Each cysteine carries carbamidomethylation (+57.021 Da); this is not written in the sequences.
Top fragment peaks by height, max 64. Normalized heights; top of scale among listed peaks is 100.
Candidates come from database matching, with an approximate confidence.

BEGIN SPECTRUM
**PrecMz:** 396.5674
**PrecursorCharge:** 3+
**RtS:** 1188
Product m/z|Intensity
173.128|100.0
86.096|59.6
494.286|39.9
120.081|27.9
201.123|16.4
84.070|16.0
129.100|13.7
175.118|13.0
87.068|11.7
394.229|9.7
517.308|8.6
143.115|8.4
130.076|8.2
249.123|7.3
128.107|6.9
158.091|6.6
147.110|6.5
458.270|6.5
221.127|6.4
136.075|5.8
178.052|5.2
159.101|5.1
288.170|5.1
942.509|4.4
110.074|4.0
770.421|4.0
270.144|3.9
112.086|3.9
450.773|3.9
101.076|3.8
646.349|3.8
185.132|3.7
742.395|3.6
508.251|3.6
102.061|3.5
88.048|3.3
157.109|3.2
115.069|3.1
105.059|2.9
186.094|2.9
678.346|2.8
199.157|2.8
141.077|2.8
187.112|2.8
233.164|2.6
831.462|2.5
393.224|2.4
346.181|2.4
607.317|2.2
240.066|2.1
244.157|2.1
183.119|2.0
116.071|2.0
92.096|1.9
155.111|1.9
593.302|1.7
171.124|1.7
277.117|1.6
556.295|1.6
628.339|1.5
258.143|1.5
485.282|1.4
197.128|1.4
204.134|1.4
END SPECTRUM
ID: LSRQQSLVEK
ID confidence: moderate
Neutral mass: 1186.680 Da
Fragment annotation:
- Imm-L/I, 86.096
- Imm-R-NH3, 112.086
- y1, 147.110
- a2, 173.128
- b2, 201.123
- y2-H2O, 258.143
- y5(2+), 288.170
- b4, 485.282
- y8(2+), 494.286
- y7, 831.462

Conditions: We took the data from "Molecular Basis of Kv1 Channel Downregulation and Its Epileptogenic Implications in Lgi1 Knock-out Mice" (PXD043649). Sampled organism(s): Mus musculus. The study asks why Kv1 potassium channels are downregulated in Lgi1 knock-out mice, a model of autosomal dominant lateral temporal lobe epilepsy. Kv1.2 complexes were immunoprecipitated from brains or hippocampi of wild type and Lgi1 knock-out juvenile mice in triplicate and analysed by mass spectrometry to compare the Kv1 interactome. The sample: extract: anti-Kv1.2 immunoprecipitate (CHAPS-solubilised). Protein cleavage by trypsin. Note that the instrument was Q Exactive.